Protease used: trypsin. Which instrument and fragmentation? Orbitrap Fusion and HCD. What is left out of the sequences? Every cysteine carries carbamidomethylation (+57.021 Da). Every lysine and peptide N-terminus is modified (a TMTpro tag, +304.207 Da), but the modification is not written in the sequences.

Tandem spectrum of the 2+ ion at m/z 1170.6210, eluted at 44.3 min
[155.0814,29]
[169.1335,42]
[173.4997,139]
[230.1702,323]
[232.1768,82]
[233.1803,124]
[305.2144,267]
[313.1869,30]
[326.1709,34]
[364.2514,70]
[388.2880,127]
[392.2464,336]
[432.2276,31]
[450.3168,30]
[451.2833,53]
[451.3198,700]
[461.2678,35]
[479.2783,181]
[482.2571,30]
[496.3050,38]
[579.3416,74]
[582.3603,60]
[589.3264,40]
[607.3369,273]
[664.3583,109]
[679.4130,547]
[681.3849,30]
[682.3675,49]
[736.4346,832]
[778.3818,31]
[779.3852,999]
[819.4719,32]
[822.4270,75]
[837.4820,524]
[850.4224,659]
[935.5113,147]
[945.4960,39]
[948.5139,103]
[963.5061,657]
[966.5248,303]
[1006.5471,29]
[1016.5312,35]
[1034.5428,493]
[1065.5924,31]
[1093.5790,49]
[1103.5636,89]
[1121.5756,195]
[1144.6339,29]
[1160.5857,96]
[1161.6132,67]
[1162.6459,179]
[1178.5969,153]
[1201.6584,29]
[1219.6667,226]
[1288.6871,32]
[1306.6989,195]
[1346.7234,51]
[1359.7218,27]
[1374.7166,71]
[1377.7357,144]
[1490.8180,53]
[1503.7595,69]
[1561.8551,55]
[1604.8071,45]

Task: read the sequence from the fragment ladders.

With a charge of 2+, the precursor at m/z 1170.6210 amounts to 2339.227 Da as a neutral molecule.

y ladder, starting at 19.018 for water plus a proton, read from the C-terminus:
y1 451.3198: +432.3020 = K(+304.21)
y2 582.3603: +131.0405 = M
y3 679.4130: +97.0527 = P
y4 736.4346: +57.0216 = G
y5 837.4820: +101.0474 = T
y6 966.5248: +129.0428 = E
y7 1065.5924: +99.0676 = V
y8 1162.6459: +97.0535 = P
y9 1219.6667: +57.0208 = G
y10 1306.6989: +87.0322 = S
y11 1377.7357: +71.0368 = A
y12 1490.8180: +113.0823 = L/I
y13 1561.8551: +71.0371 = A
Remaining mass between the last y ion and MH+: 778.38 = a stretch that the mass alone does not identify

The b series goes from the N-terminus, and its starting value is a proton (1.007):
b1 392.2464: +391.2391 = S with the terminal +304.21
b2 479.2783: +87.0319 = S
b3 607.3369: +128.0586 = Q
b4 664.3583: +57.0214 = G
b5 779.3852: +115.0269 = D
b6 850.4224: +71.0372 = A
b7 963.5061: +113.0837 = L/I
b8 1034.5428: +71.0367 = A
b9 1121.5756: +87.0328 = S
b10 1178.5969: +57.0213 = G
b12 1374.7166: +196.1197 = tentatively P + V, order unknown
b13 1503.7595: +129.0429 = E
b14 1604.8071: +101.0476 = T

The peptide that matches is SSQGDALASGPVETGPMK, with a calculated mass of 2339.229 Da. Note that the steps do not separate L from I.

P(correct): 99%
Marked peaks:
155.0814,internal GP
305.2144,cleaved tag
326.1709,internal PVE
364.2514,a1
392.2464,b1
451.2833,a2
451.3198,y1
461.2678,b2-H2O
479.2783,b2
579.3416,a3
582.3603,y2
589.3264,b3-H2O
607.3369,b3
664.3583,b4
679.4130,y3
736.4346,y4
779.3852,b5
819.4719,y5-H2O
822.4270,a6
837.4820,y5
850.4224,b6
935.5113,a7
945.4960,b7-H2O
948.5139,y6-H2O
963.5061,b7
966.5248,y6
1006.5471,a8
1016.5312,b8-H2O
1034.5428,b8
1065.5924,y7
1093.5790,a9
1103.5636,b9-H2O
1121.5756,b9
1144.6339,y8-H2O
1160.5857,b10-H2O
1161.6132,p-H2O²⁺
1162.6459,y8
1178.5969,b10
1201.6584,y9-H2O
1219.6667,y9
1288.6871,y10-H2O
1306.6989,y10
1346.7234,a12
1359.7218,y11-H2O
1374.7166,b12
1377.7357,y11
1490.8180,y12
1503.7595,b13
1561.8551,y13
1604.8071,b14